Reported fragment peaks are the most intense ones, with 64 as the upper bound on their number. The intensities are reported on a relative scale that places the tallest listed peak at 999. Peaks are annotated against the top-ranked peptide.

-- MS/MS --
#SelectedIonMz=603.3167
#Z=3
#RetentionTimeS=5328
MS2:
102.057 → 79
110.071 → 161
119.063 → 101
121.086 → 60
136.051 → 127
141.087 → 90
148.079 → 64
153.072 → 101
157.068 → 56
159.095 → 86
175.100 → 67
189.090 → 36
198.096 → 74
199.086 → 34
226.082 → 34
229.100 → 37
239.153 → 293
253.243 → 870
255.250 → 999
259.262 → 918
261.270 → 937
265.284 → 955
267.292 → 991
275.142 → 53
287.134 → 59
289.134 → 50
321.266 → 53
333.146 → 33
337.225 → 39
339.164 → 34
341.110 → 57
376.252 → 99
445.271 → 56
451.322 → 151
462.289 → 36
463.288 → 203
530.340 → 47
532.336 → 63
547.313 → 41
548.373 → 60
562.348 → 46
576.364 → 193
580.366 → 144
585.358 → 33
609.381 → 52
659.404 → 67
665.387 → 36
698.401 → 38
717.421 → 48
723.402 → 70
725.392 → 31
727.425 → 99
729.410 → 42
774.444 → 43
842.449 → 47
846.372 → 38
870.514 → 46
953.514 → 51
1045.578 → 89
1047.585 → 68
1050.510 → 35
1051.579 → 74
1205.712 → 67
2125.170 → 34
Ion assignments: {"y1": 451.322, "y2": 580.366, "y3": 727.425, "y4": 842.449, "b1": 376.252, "b2": 463.288, "b3": 576.364, "b4": 723.402, "y2-H2O": 562.348, "b2-H2O": 445.271, "b4-CH4SO": 659.404, "a3": 548.373}
Call: [+304.2071]-ASLM[+15.9949]NEDFEK[+304.2071], 0.90
Chemical formula: C66[13C]14H128N14[15N]4O26S
Calculated monoisotopic mass: 1806.9319 Da
Mass error: -2.0 ppm
Matched intensity: 13%
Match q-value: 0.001

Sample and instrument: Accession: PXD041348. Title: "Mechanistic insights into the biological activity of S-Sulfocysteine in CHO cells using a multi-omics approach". Organism: Cricetulus griseus. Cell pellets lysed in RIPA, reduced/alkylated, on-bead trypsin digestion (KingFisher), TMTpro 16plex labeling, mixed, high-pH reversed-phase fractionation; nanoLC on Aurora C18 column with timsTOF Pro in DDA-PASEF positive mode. Sample conditions: run type: fraction series; strain: CHO-K1 GS; material: cells; extract: tryptic peptides, high pH reversed-phase fraction; fraction: fraction 2. The proteins underwent trypsin digestion. Run on timsTOF Pro.